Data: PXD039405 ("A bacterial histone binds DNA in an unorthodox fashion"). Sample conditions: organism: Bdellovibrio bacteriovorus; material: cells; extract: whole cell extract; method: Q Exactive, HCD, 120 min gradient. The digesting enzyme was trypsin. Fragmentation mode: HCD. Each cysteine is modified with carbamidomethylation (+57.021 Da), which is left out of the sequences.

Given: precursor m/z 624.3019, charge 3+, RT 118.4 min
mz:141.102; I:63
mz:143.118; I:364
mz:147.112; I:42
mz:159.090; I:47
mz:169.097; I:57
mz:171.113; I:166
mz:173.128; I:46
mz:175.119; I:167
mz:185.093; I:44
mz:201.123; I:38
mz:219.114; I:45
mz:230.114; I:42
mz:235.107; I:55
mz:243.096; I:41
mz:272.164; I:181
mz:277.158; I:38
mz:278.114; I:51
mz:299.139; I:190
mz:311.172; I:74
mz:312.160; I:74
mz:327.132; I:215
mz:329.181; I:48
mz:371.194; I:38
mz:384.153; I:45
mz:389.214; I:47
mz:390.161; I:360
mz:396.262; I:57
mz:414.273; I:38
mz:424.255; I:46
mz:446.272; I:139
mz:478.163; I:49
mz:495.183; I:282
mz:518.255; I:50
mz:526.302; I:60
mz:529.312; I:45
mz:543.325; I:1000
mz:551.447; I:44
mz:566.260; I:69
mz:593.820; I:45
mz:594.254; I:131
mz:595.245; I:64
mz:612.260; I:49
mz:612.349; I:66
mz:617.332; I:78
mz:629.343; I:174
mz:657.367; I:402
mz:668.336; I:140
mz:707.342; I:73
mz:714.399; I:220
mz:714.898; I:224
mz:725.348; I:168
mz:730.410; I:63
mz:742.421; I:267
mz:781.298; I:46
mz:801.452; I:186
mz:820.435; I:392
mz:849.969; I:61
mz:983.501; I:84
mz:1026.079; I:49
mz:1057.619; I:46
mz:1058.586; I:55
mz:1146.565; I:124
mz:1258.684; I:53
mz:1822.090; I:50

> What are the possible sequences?
EGPNDVIYYYNPSIAR
Match probability: 99%

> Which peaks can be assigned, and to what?
* 173.13 = internal-SI-CO
* 175.12 = y1
* 185.09 = internal-PS
* 201.12 = internal-SI
* 272.16 = y5(2+)
* 278.11 = internal-YN
* 299.14 = internal-YY-CO
* 327.13 = internal-YY
* 384.15 = internal-GPND
* 446.27 = y4
* 495.18 = b5-H2O
* 526.30 = y5-NH3
* 543.33 = y5
* 594.25 = b6-H2O
* 595.25 = b6-NH3
* 612.26 = b6
* 657.37 = y6
* 707.34 = b7-H2O
* 725.35 = b7
* 820.44 = y7
* 983.50 = y8
* 1146.57 = y9

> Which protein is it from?
Cell wall hydrolase SleB domain-containing protein (B9G79_13640, A0A1Z3NAN1, Bdellovibrio bacteriovorus), residues 119 to 134.

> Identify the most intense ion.
At m/z 543.325: y5, corresponding to the last 5 residues (PSIAR), charge 1+.

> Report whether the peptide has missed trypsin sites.
The peptide contains none.

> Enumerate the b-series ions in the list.
b6 and b7.